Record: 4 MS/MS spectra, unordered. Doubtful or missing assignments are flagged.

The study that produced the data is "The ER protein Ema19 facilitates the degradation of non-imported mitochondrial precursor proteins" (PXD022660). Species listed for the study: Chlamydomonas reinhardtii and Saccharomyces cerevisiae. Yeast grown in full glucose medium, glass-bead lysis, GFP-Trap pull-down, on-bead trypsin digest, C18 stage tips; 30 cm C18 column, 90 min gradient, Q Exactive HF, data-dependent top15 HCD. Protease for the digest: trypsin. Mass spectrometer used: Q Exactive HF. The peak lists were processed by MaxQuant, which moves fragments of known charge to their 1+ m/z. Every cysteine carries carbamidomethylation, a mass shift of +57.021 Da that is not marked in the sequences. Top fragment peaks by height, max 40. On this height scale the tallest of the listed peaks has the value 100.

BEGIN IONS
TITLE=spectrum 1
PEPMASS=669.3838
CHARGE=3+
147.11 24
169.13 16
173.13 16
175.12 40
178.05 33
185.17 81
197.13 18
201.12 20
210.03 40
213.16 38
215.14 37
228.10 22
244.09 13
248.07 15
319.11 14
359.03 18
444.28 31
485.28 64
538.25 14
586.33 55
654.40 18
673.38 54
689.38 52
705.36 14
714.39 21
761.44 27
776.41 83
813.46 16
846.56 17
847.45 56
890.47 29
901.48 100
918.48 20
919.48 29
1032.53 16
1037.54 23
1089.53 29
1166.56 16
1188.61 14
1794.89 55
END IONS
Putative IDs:
1) HLKIPATIVMPVCTPSIK selected as M+1 (moderate)
What each peak is:
- y_1, 147.11
- y_4, 444.28
- y_6, 705.36
- y_8, 901.48
- y_9, 1032.53

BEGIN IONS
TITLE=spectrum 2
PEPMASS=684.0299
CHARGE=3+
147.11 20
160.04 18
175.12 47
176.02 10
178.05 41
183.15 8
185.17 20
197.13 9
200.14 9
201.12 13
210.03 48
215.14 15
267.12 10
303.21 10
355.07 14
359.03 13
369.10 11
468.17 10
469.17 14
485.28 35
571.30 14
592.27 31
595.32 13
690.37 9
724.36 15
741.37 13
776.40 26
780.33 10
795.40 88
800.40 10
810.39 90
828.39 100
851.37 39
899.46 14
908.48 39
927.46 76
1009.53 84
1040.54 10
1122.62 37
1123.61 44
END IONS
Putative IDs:
1) RIENGGNSVITLAEYEKR selected as M+1 (very strong)
Elemental formula: C87H145N27O30
Order taken from the database: R1-N7, Y15-E16
What each peak is:
- y_1, 175.12
- internal IT-H2O, 197.13
- internal IT, 215.14
- y_2, 303.21
- b_11^2, 571.30
- y_4, 595.32
- y_5, 724.36
- b_7, 741.37
- y_6, 795.40
- b_15-H2O^2, 800.40
- b_8-H2O, 810.39
- b_8, 828.39
- a_9, 899.46
- y_7, 908.48
- b_9, 927.46
- y_8, 1009.53
- y_9, 1122.62

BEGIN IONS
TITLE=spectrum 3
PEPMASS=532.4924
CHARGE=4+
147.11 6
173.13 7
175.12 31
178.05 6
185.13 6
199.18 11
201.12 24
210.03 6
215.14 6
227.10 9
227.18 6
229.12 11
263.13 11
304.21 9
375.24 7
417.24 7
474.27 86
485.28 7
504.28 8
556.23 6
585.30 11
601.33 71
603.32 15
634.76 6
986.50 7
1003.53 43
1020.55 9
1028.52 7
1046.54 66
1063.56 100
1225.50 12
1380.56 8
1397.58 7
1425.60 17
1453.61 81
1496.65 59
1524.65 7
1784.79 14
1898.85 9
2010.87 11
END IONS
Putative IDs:
1) VENPEIVQMFGGNAEGLER + a calcium ion in place of two protons (+37.947 Da) (site open) (weak)
What each peak is:
- y_1, 175.12
- a_2, 201.12
- b_2, 229.12
- y_3, 417.24
- y_4, 474.27
- y_5-H2O, 585.30
- y_5, 603.32
- b_13, 1453.61
- a_14, 1496.65
- b_14, 1524.65
- y_16, 1784.79
- y_17, 1898.85
- y_18-NH3, 2010.87

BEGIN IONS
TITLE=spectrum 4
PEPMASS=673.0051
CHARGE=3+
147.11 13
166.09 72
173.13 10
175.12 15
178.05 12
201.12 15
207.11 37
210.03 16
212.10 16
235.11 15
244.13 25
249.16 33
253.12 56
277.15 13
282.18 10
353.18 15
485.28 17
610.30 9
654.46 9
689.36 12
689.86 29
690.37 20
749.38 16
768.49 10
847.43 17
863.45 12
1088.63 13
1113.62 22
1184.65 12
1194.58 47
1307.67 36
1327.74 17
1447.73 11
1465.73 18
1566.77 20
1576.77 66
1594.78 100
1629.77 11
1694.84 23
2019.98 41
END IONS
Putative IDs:
1) LSVATADNRHEIASEVASF (very strong)
Elemental formula: C86H137N25O31
Order taken from the database: L1-S2, V3-E11
What each peak is:
- y_1, 166.09
- a_2, 173.13
- b_2, 201.12
- y_2-H2O, 235.11
- internal ATA, 244.13
- y_2, 253.12
- b_3-H2O, 282.18
- b_13^2, 689.86
- b_16^2, 847.43
- b_11, 1194.58
- b_12, 1307.67
- b_14-H2O, 1447.73
- b_14, 1465.73
- b_15-H2O, 1576.77
- b_15, 1594.78
- y_15-NH3, 1629.77